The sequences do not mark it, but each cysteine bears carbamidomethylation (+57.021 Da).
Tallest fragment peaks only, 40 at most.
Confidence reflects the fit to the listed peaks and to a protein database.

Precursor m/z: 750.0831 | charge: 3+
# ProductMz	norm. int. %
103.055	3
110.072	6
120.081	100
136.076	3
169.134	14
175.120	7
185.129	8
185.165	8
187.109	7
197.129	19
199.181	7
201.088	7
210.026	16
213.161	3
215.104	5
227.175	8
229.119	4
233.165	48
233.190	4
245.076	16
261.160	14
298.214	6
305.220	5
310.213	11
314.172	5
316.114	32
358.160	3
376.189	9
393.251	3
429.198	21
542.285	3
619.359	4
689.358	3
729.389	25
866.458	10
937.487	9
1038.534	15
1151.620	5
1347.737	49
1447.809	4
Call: FLDEALIVPVLTAHPTEVQR (0.99)
Formula: C103H166N26O30
Matched intensity: 90%
Cleavages seen: 10 of 19
Organism: Cupriavidus necator
Observed mass: 2247.227 Da
Interpreted peaks: 110.072 -> H immonium, 120.081 -> F immonium, 169.134 -> internal VP-CO, 175.120 -> y1, 185.129 -> internal AL, 185.165 -> internal IV-CO, 197.129 -> internal VP, 199.181 -> internal LI-CO, 201.088 -> internal EA, 213.161 -> internal IV, 227.175 -> internal LI, 229.119 -> internal LD, 233.165 -> a2, 245.076 -> internal DE, 261.160 -> b2, 298.214 -> internal ALI, 310.213 -> internal IVP, 314.172 -> internal EAL, 316.114 -> internal DEA, 358.160 -> internal LDE, 376.189 -> b3, 429.198 -> internal LDEA, 619.359 -> internal PVLTAH, 689.358 -> b6, 729.389 -> y6, 866.458 -> y7, 937.487 -> y8, 1038.534 -> y9, 1151.620 -> y10, 1347.737 -> y12

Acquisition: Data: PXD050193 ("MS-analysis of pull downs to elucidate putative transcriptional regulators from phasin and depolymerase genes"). Source organism: Cupriavidus necator H16. Sample conditions: strain: Re2058/pCB113 (derived from H16); material: promoter pull-down eluate from crude protein extract; medium: mineral salts medium with canola oil and urea; treatment: promoter DNA pull-down. Peptides were produced with trypsin as the protease. Acquisition was done on Q Exactive HF. The peak lists were processed by MaxQuant, which moves fragments of known charge to their 1+ m/z.